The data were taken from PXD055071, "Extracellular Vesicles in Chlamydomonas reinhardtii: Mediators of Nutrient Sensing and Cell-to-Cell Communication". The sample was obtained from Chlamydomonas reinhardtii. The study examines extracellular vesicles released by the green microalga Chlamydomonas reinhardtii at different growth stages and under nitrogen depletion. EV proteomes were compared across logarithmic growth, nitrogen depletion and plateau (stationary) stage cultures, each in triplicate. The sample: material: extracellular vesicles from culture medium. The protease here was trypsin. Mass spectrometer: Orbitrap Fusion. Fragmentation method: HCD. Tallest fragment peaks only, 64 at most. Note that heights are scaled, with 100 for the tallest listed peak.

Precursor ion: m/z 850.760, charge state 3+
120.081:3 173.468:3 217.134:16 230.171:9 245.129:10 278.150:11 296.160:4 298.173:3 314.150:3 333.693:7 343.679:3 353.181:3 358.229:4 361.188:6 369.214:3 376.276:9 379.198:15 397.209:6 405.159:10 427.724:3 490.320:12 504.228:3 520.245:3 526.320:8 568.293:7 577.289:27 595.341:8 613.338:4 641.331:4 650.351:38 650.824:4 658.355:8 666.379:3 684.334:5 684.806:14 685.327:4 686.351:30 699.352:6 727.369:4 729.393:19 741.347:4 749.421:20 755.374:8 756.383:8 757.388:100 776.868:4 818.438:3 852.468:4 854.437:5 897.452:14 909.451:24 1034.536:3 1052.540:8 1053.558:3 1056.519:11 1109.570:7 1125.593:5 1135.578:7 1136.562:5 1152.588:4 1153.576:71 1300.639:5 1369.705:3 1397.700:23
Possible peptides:
* [+229.1629]-AGPAC[+57.0215]APPTTPFPFC[+57.0215]VC[+57.0215]NK[+229.1629] [99%]
Mods: a TMT 6/10/11-plex tag on the N-terminus, carbamidomethylation on C5, carbamidomethylation on C15, carbamidomethylation on C17 and a TMT 6/10/11-plex tag on K19
Formula: C108[13C]8H178N26[15N]2O30S3
Calculated mass: 2549.2635 Da
Bond coverage: 15 of 18
Observed mass: 2549.258 Da
Ions assigned:
immonium F 120.081
int(PF-CO) 217.134
cleaved tag 230.171
int(PF) 245.129
int(PPT-H2O) 278.150
int(PPT) 296.160
b2 358.229
y1 376.276
int(PPTT) 397.209
int(PFC[+57.0215]) 405.159
y2 490.320
int(PFC[+57.0215]V) 504.228
y6-NH3²⁺ 520.245
b4 526.320
y7²⁺ 577.289
int(PPTTPF) 641.331
y3 650.351
y8²⁺ 650.824
a5 658.355
b5 686.351
y9²⁺ 699.352
a6 729.393
y4 749.421
b6 757.388
b7 854.437
y13²⁺ 897.452
y5 909.451
b9-H2O 1034.536
b9 1052.540
y6 1056.519
b10-H2O 1135.578
y8 1300.639
b12 1397.700